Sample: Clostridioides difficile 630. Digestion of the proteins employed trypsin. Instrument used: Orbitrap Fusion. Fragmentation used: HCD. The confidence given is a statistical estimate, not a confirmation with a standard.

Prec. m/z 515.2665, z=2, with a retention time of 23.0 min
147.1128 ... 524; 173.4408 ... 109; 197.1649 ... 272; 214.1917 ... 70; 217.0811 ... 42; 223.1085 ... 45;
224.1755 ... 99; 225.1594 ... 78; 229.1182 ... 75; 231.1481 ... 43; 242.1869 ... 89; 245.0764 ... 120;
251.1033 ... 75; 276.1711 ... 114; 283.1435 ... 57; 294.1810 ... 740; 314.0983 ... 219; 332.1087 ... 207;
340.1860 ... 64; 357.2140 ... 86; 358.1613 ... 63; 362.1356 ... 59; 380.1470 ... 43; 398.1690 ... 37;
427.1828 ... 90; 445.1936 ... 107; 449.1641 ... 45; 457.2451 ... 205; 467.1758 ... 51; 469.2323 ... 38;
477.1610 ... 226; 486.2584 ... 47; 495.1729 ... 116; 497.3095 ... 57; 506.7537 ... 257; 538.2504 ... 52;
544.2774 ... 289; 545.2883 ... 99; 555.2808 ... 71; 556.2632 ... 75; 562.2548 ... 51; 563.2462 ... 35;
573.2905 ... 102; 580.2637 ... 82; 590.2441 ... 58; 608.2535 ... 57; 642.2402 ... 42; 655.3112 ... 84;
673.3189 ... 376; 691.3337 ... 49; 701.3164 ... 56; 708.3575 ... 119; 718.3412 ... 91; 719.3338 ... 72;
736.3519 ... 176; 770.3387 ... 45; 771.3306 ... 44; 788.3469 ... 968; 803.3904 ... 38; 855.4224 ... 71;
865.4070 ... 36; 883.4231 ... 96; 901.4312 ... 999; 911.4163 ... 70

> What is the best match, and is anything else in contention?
{"KLDESYFK": "99%"}

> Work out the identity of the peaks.
147.1128 y1, 294.1810 y2, 457.2451 y3, 544.2774 y4, 673.3189 y5, 788.3469 y6, 901.4312 y7, 242.1869 b2, 357.2140 b3, 486.2584 b4, 573.2905 b5, 736.3519 b6, 883.4231 b7, 276.1711 y2-H2O, 655.3112 y5-H2O, 770.3387 y6-H2O, 224.1755 b2-H2O, 225.1594 b2-NH3, 340.1860 b3-NH3, 469.2323 b4-NH3, 555.2808 b5-H2O, 556.2632 b5-NH3, 718.3412 b6-H2O, 865.4070 b7-H2O, 214.1917 a2, 708.3575 a6, 855.4224 a7, 506.7537 precursor-NH3^2, 217.0811 internal-ES, 223.1085 internal-SY-CO, 229.1182 internal-LD, 245.0764 internal-DE, 251.1033 internal-SY, 314.0983 internal-DES-H2O, 332.1087 internal-DES, 358.1613 internal-LDE, 362.1356 internal-ESY-H2O, 380.1470 internal-ESY, 398.1690 internal-SYF, 445.1936 internal-LDES, 495.1729 internal-DESY

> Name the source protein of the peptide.
Putative pyruvate, phosphate dikinase regulatory protein (CD630_24110, Q181Z6), residues 116 to 123.

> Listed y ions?
y1, y2, y3, y4, y5, y6 and y7.